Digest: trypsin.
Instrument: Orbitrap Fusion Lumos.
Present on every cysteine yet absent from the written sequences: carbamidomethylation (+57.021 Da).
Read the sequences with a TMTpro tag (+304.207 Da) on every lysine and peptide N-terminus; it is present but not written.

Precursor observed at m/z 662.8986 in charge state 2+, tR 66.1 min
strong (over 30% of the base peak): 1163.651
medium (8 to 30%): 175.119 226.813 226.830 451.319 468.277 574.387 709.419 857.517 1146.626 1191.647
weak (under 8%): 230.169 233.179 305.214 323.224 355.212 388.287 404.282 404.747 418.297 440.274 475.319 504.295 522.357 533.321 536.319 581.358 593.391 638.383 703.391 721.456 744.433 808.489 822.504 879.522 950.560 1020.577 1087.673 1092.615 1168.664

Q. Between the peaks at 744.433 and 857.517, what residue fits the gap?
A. The gap comes to 113.084. The residue that fits is leucine or isoleucine (L/I), residue mass 113.084.

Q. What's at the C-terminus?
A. Arginine, R.

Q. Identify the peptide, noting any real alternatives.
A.
* YLGAVAATVR (99%)

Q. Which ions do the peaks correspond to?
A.
* 175.119 = y1
* 305.214 = tag ion
* 468.277 = b1
* 581.358 = b2
* 638.383 = b3
* 709.419 = b4
* 744.433 = y8
* 808.489 = b5
* 857.517 = y9
* 879.522 = b6
* 950.560 = b7

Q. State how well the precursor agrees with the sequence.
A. Calculated m/z 662.8990 implies an error of -0.7 ppm.

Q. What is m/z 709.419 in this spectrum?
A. It is b4 at m/z 709.419: the first 4 residues (YLGA), charge 1+.

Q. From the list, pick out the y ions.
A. y1, y8 and y9.

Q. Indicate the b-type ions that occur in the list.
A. b1, b2, b3, b4, b5, b6 and b7.